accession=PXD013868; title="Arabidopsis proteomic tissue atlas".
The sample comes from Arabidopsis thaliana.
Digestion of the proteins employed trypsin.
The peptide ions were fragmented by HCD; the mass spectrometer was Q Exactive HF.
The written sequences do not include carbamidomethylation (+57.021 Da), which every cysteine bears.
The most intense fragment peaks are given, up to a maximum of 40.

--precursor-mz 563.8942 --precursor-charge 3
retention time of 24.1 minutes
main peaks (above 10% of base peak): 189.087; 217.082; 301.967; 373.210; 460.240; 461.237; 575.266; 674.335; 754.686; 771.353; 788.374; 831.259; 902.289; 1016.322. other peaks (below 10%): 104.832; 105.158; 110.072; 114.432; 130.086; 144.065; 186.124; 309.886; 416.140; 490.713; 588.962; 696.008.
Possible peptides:
  DTSHDCDANVDSPEK - 0.99
PTMs: only the fixed ones
Chemical formula: C65H100N20O31S
Theoretical neutral mass: 1688.6584 Da
Error: +1.4 ppm
Explained intensity: 66%
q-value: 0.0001
Order not shown by the fragments: D1-T2, S3-D7, P13-K15
Peak assignments: 373.210: y3, 460.240: y4, 575.266: y5, 674.335: y6, 788.374: y7, 217.082: b2, 831.259: b7, 416.140: b7^2, 902.289: b8, 1016.322: b9, 130.086: y1-17, 771.353: y7-17, 189.087: a2, 110.072: Imm-H